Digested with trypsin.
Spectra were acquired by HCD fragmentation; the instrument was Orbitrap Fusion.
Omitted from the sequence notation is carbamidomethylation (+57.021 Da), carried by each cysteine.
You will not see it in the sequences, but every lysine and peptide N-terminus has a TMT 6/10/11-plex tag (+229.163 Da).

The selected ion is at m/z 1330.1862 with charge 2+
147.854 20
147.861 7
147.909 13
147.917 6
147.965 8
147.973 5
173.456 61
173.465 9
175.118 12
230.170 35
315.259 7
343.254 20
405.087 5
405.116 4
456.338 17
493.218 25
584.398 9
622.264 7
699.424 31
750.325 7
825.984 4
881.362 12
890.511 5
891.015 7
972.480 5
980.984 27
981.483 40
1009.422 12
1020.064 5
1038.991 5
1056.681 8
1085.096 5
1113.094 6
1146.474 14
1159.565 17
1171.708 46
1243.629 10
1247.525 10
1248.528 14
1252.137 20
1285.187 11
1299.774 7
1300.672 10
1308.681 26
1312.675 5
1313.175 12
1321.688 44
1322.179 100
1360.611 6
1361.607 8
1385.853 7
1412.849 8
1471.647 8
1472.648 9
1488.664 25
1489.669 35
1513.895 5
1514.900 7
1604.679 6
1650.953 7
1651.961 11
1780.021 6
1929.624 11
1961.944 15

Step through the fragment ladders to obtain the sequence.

Converting the precursor at m/z 1330.1862 (2+) to neutral mass gives 2658.358 Da.

From the C-terminus, the y series, with water plus one proton (19.018) as its origin:
y1 175.118: +156.100 = R
y? 493.218: +318.100 = a stretch that the mass alone does not identify
y? 622.264: +129.046 = E
y? 750.325: +128.061 = Q
y? 881.362: +131.037 = M
y? 1009.422: +128.060 = Q
y? 1146.474: +137.052 = H
y? 1247.525: +101.051 = T
y? 1360.611: +113.086 = L/I
y? 1488.664: +128.053 = Q
How far from the last y ion to MH+? 1170.70 = a stretch that the mass alone does not identify

b ions: N-terminus first, starting mass one proton (1.007):
b1 343.254: +342.247 = L/I with the terminal +229.16
b2 456.338: +113.084 = L/I
b3 584.398: +128.060 = Q
b4 699.424: +115.026 = D
b5 1056.681: +357.257 = K(+229.16)
b6 1171.708: +115.027 = D
b7 1299.774: +128.066 = Q
b8 1412.849: +113.075 = L/I
b9 1513.895: +101.046 = T
b10 1650.953: +137.058 = H

So far the sequence reads LLQDKDQLTHQMQE[318.100 Da]R, with masses in place of the unread parts. Each L may be isoleucine.

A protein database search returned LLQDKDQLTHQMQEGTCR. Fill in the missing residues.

Gap 318.100 -> GTC[Carbamidomethyl] (318.100)
Peptide mass: 2658.362 Da (calculated).

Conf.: 0.99
Peak identities: y1 (175.118); cleaved tag (230.170); a1 (315.259); b1 (343.254); b2 (456.338); y4 (493.218); b3 (584.398); y5 (622.264); b4 (699.424); y6 (750.325); b10^2 (825.984); y7 (881.362); y14-NH3^2 (972.480); y14^2 (980.984); y14^2 iso1 (981.483); y8 (1009.422); b5 (1056.681); y9 (1146.474); b6 (1171.708); y10 (1247.525); y10 iso1 (1248.528); b7 (1299.774); parent-NH3^2 (1321.688); parent-NH3^2 iso1 (1322.179); y11 (1360.611); y11 iso1 (1361.607); b8 (1412.849); y12-NH3 (1471.647); y12-NH3 iso1 (1472.648); y12 (1488.664); y12 iso1 (1489.669); b9 (1513.895); b9 iso1 (1514.900); b10 (1650.953); b10 iso1 (1651.961)